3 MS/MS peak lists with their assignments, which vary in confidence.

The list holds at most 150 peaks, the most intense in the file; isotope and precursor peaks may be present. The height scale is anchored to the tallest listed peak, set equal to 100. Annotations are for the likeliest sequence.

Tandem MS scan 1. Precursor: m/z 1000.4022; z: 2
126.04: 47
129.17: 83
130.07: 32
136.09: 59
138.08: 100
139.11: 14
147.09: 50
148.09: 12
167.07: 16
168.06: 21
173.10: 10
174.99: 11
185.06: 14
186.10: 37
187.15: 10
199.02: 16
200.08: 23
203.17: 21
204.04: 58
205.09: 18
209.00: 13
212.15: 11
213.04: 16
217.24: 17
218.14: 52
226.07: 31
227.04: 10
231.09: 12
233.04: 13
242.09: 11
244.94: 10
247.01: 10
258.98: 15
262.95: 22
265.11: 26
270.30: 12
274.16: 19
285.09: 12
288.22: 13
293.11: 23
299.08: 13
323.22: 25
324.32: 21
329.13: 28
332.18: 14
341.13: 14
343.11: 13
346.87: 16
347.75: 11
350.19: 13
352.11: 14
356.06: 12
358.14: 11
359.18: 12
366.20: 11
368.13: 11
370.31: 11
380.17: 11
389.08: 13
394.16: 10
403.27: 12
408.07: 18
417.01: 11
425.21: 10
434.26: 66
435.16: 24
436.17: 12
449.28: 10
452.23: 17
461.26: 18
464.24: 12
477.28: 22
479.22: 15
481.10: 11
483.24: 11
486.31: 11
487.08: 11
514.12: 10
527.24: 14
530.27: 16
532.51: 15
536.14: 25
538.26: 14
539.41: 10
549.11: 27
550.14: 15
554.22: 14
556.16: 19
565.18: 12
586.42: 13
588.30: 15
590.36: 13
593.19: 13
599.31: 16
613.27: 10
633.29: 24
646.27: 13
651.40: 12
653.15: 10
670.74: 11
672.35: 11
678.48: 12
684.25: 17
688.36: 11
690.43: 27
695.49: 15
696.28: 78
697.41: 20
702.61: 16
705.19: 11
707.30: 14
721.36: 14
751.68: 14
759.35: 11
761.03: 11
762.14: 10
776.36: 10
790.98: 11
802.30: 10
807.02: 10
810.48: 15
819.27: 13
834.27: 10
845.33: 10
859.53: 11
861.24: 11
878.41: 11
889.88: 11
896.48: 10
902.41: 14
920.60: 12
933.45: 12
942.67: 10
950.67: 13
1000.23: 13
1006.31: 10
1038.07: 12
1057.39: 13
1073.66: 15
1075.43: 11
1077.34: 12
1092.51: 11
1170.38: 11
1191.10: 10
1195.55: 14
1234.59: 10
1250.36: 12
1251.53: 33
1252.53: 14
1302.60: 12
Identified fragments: no assignments
Peptide matches: not identified

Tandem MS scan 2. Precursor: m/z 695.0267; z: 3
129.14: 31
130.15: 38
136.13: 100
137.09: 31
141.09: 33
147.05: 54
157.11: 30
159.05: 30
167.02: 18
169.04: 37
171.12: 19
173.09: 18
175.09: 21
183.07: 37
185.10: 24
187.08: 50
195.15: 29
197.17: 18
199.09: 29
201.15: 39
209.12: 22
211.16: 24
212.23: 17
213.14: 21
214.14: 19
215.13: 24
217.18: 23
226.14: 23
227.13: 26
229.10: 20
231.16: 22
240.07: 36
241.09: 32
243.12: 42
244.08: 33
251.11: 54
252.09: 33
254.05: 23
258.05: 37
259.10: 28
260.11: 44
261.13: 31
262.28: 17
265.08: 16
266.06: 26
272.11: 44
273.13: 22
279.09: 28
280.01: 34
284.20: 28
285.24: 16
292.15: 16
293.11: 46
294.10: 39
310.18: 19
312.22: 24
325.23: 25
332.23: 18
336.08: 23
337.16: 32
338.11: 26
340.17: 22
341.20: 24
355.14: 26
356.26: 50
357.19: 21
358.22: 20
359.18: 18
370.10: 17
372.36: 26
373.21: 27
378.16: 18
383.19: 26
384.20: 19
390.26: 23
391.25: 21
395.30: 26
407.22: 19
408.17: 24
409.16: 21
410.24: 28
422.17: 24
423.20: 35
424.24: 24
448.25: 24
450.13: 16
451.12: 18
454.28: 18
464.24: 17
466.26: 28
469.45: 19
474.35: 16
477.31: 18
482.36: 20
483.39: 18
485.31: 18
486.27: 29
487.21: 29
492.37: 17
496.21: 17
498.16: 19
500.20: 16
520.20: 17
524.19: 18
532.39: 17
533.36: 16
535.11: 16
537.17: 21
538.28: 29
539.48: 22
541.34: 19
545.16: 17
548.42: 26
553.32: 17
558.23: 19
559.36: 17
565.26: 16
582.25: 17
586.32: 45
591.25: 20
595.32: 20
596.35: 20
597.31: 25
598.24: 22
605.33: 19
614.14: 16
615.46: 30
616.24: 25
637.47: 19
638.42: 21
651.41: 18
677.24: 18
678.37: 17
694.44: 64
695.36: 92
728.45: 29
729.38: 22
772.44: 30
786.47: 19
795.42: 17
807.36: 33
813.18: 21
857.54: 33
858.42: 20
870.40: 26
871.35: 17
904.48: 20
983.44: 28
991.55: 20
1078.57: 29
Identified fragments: 129.14 is y1-H2O; 147.05 is y1; 260.11 is y2; 293.11 is b4(2+); 373.21 is y3; 486.27 is y4; 492.37 is b8(2+); 586.32 is b5-H3PO4; 615.46 is y5; 728.45 is y6; 813.18 is b6; 857.54 is y7; 858.42 is y7 M+1; 870.40 is b7; 871.35 is b7 M+1; 983.44 is b8
Peptide matches:
1. FRNS[Phospho]VEGLNQEIEIIIK at M+1 [99%]

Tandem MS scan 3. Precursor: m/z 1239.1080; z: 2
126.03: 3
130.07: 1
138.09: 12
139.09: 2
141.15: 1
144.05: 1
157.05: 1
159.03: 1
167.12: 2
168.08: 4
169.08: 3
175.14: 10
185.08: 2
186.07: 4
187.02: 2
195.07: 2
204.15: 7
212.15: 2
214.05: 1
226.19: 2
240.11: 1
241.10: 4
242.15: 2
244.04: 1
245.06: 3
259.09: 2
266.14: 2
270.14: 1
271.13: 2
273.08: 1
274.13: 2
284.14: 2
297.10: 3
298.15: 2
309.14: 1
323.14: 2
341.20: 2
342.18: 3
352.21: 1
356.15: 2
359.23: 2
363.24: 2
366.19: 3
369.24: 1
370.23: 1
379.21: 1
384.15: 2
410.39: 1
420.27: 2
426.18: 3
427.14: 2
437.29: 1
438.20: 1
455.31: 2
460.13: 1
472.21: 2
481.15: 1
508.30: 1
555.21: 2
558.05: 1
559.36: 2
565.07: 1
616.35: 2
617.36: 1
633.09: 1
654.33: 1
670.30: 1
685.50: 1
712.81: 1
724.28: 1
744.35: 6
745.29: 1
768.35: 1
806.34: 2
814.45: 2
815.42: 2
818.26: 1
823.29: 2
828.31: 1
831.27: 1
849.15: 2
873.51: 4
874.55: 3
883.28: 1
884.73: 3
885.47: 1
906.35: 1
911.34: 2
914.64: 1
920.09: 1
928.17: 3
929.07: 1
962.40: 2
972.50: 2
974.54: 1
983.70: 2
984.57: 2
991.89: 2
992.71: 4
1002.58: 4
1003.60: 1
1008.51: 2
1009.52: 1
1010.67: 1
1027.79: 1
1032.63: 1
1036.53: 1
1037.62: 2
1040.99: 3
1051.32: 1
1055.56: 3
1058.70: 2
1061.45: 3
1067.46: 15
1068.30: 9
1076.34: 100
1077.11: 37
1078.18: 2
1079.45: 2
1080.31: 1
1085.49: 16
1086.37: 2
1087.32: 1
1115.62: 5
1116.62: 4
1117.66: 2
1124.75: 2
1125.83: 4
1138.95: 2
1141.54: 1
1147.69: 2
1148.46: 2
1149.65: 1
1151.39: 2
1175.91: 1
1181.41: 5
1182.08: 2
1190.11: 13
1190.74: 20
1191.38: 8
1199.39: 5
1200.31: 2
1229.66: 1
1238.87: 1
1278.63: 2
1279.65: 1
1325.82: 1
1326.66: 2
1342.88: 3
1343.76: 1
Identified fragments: 175.14 is y1; 271.13 is y2-NH3; 342.18 is y3-NH3; 744.35 is y7; 745.29 is y7 M+1; 814.45 is y14(2+); 873.51 is y8; 874.55 is y8 M+1; 928.17 is y17-H3PO4(2+); 1002.58 is y9; 1003.60 is y9 M+1; 1037.62 is b10-H3PO4; 1040.99 is y18(2+); 1067.46 is y19-H2O(2+); 1076.34 is y20-H3PO4(2+) or y19(2+); 1115.62 is y10; 1116.62 is y10 M+1; 1190.11 is precursor-H3PO4(2+); 1342.88 is y12; 1343.76 is y12 M+1
Peptide matches:
1. LDPAQSAS[Phospho]RENLLEEQGSIALR [55%]
2. LDPAQS[Phospho]ASRENLLEEQGSIALR [45%]
Same sequence; the site is what is uncertain.

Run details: This one is from Mus musculus. Instrument for these spectra: Orbitrap Fusion Lumos. Fragment masses are of low resolution, good to about 0.5 m/z.